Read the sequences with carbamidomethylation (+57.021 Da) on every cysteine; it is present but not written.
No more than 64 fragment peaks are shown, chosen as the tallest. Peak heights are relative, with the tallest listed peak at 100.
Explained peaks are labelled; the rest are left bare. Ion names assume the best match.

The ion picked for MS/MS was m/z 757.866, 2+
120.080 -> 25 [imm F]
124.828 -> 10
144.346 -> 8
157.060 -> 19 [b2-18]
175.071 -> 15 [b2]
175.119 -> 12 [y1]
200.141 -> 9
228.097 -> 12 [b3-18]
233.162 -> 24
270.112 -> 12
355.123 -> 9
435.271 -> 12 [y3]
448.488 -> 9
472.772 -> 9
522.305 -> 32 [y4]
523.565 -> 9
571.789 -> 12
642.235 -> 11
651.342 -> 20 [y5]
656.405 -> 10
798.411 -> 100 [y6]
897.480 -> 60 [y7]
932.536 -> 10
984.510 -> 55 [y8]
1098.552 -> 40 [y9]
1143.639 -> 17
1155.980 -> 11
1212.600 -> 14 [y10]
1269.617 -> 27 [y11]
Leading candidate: SSAGNNSVFESFLR
Reliability: confident, 99%
Could also be: nothing close
Explained intensity: 72%; Bonds covered: 11 of 13; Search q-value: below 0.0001; Protein match: Bromo domain-containing protein (pbrm-1, G5EEY5); Location: 58-71; Species: Caenorhabditis elegans

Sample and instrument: The sample was sourced from Caenorhabditis elegans. Sample conditions: material: embryos; treatment: heat stress (26 °C); extract: GFP-Trap immunoprecipitation. Digestion: trypsin. Instrument and fragmentation method: Orbitrap Exploris 480, HCD.